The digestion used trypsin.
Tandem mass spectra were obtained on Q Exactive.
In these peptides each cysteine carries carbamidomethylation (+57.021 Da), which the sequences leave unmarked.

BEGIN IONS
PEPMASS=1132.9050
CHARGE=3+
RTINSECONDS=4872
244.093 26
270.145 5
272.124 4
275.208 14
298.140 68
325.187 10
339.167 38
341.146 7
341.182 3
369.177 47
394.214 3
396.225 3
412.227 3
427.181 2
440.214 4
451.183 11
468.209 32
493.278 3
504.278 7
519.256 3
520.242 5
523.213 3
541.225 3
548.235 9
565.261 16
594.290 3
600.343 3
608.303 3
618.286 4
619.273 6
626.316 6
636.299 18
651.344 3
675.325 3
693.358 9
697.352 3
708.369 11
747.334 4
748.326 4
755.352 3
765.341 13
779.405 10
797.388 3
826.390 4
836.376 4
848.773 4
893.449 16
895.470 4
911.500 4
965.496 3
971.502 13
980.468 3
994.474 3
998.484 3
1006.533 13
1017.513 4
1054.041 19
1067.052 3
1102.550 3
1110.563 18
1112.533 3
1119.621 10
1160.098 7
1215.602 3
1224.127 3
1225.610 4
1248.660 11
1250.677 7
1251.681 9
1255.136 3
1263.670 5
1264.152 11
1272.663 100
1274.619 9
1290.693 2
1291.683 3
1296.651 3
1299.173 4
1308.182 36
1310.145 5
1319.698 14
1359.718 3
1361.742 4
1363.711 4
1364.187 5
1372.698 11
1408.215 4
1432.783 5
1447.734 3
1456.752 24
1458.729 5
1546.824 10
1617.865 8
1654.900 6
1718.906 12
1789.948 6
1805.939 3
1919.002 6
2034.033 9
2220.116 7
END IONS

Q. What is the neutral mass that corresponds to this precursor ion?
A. The m/z less the proton mass (1.00728), all multiplied by 3, is 3395.693 Da.

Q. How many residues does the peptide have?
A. The peptide is 33 residues long.

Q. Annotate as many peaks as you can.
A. 244.093 [int NE], 272.124 [int AEA], 275.208 [y2], 298.140 [int EPA], 325.187 [int PQV], 339.167 [b3-NH3], 341.146 [int NEP], 369.177 [int PAEA], 396.225 [int APQV], 427.181 [int EPAE], 468.209 [b4-NH3], 504.278 [y5], 565.261 [b5-NH3], 594.290 [int PAEAPQ], 626.316 [int PQVSVD], 636.299 [b6-NH3], 651.344 [y6], 708.369 [y7], 765.341 [b7-NH3], 779.405 [y8], 836.376 [b8-NH3], 893.449 [y9], 895.470 [y18(2+)], 1006.533 [y10], 1017.513 [y20(2+)], 1067.052 [y21(2+)], 1110.563 [y22(2+)], 1119.621 [y11], 1160.098 [y23(2+)], 1215.602 [y24-NH3(2+)], 1224.127 [y24(2+)], 1248.660 [y12], 1264.152 [y25-NH3(2+)], 1272.663 [y25(2+)], 1299.173 [y26-H2O(2+)], 1308.182 [y26(2+)], 1319.698 [y13], 1364.187 [y27-NH3(2+)], 1372.698 [y27(2+)], 1408.215 [y28(2+)], 1432.783 [y14], 1447.734 [y29-H2O(2+)], 1456.752 [y29(2+)], 1546.824 [y15], 1617.865 [y16], 1718.906 [y17], 1789.948 [y18], 1919.002 [y19], 2034.033 [y20], 2220.116 [y22]

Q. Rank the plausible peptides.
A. QLNEPAEAPQVSVDEATANLAELLNAGFGGDKK
Confidence: very strong, 99%
Not ruled out: none in contention